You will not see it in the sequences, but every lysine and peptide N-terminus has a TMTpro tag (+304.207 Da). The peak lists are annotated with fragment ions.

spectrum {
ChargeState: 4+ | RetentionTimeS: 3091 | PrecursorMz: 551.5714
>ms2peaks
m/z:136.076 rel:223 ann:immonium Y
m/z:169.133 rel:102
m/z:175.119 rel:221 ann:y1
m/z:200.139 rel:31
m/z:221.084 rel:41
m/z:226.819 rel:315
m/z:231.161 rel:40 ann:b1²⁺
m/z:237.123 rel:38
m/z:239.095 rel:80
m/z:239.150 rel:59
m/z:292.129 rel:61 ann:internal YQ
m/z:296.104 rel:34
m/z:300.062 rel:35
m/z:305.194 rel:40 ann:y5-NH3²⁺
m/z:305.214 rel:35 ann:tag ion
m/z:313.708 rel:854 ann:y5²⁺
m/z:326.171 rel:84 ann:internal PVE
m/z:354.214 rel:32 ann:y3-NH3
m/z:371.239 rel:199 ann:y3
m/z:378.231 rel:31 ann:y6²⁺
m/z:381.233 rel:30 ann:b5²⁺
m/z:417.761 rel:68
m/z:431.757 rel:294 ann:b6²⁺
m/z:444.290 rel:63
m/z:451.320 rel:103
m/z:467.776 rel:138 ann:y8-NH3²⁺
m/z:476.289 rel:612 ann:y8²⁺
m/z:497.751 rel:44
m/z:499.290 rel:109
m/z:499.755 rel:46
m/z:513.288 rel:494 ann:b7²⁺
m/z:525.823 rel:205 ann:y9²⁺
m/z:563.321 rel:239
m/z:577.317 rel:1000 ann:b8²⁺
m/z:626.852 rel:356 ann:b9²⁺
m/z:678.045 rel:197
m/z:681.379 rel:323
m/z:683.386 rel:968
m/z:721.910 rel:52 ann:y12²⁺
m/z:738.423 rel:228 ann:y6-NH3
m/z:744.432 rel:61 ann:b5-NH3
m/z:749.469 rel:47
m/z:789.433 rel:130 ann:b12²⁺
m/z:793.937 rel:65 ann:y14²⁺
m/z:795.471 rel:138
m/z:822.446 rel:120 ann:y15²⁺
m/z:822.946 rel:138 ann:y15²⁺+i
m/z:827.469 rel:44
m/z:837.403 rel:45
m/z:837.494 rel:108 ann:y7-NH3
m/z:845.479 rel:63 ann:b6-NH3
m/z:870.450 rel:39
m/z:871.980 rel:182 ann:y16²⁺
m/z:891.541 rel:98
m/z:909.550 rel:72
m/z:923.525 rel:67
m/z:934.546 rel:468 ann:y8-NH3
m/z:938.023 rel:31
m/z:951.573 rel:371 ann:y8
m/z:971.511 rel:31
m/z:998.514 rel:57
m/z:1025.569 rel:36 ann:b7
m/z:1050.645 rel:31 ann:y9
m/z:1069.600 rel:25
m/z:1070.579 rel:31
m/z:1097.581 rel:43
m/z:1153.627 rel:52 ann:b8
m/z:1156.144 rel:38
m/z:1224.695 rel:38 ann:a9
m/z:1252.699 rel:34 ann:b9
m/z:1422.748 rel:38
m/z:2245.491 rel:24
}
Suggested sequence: RVGGSTYQVPVEVRPVR - 99%
Modifications: only the fixed ones
Elemental formula: C91[13C]7H164N28[15N]2O27
Calculated monoisotopic mass: 2202.2558 Da
Precursor error: +0.3 ppm
Bond coverage: 12 of 16
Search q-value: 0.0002
Measured neutral mass: 2202.256 Da
Residues the ladder does not order: G4-S5, P10-V11, V13-R14, P15-V16

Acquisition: Proteins were subjected to digestion with trypsin. MS instrument: Orbitrap Fusion Lumos.